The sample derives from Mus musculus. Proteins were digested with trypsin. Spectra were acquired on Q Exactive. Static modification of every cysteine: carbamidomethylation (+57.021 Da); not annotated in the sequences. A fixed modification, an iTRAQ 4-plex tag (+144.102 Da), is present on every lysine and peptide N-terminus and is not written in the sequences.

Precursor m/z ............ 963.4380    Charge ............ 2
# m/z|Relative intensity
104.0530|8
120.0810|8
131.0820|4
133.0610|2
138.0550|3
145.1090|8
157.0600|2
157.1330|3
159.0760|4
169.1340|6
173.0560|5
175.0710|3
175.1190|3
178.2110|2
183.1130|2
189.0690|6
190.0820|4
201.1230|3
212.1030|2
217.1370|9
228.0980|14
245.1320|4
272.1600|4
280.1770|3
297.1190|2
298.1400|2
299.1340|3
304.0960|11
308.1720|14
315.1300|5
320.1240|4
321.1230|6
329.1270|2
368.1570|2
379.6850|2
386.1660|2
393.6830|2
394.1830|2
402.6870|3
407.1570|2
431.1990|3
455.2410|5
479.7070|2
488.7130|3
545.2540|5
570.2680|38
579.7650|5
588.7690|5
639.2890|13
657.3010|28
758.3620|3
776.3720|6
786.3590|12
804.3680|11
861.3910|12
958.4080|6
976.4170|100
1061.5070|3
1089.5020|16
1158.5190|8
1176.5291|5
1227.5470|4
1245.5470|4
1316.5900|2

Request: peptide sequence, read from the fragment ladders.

In neutral form, the 2+ precursor at m/z 963.4380 has a mass of 1924.861 Da.

Reading the y ions from the C-terminus, with water plus a proton (19.018) as the start:
y1 133.0610: +114.0432 = N
y2 190.0820: +57.0210 = G
y3 321.1230: +131.0410 = M
Whole peptide (MH+) minus the last y ion: 1604.75 = a gap, not read here

The b ions, taken from the N-terminus, build up from a proton (1.007):
b1 308.1720: +307.1647 = Y with the terminal +144.10
b2 455.2410: +147.0690 = F
b3 570.2680: +115.0270 = D
b4 657.3010: +87.0330 = S
b5 804.3680: +147.0670 = F
b6 861.3910: +57.0230 = G
b7 976.4170: +115.0260 = D
b8 1089.5020: +113.0850 = L/I
b9 1176.5291: +87.0271 = S

Joining the ladders at b 1176.5291 and y 321.1230: 429.22 = a gap, not read here

Reading, N- to C-terminus: YFDSFGDLS{429.22}MGN (unresolved stretches are given as masses). Each L may be isoleucine.

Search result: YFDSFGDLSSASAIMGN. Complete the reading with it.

- SASAI: calculated 429.222, observed 429.22
The peptide's calculated mass is 1924.863 Da.

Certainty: 0.99
Assigned peaks: 976.42 is b7, 570.27 is b3, 657.30 is b4, 1089.50 is b8, 308.17 is b1, 639.29 is b4-H2O, 786.36 is b5-H2O, 861.39 is b6, 304.10 is y3-NH3, 804.37 is b5, 217.14 is IM-CO internal, 145.11 is intact tag, 104.05 is immonium M, 1158.52 is b9-H2O, 120.08 is immonium F, 189.07 is MG internal, 958.41 is b7-H2O, 321.12 is y3, 776.37 is a5, 1176.53 is b9, 173.06 is y2-NH3, 455.24 is b2, 272.16 is SAI internal, 320.12 is FGD internal, 1245.55 is b10-H2O, 159.08 is SA internal, 190.08 is y2, 245.13 is IM internal, 131.08 is SA-CO internal, 280.18 is a1, 1061.51 is a8, 201.12 is LS internal, 175.07 is SS internal, 133.06 is y1, 157.06 is SS-H2O internal, 183.11 is LS-H2O internal, 1316.59 is b11-H2O, 407.16 is DSFG internal